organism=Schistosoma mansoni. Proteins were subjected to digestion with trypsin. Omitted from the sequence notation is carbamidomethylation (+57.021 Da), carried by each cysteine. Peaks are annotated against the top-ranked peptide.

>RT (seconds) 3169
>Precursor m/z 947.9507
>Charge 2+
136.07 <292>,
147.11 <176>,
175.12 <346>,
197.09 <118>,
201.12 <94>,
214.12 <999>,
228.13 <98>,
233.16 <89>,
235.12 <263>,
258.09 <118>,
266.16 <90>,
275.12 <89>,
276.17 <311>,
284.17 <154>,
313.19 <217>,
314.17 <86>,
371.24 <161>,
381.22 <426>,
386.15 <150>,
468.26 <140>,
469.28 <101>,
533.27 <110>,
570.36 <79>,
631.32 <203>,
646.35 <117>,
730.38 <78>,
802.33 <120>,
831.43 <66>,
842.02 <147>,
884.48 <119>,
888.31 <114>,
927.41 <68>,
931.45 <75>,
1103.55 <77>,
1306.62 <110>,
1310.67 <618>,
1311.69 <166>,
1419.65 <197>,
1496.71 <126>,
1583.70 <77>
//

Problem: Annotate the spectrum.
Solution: y1 (147.11); y2 (284.17); y3 (381.22); y4 (468.26); y5 (631.32); y6 (730.38); y7 (831.43); y10 (1103.55); y13 (1419.65); b2 (214.12); b3 (313.19); y2-H2O (266.16); b2-NH3 (197.09)

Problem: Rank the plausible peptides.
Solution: VNVYNSDNASTVYSPHK
Probability: 99%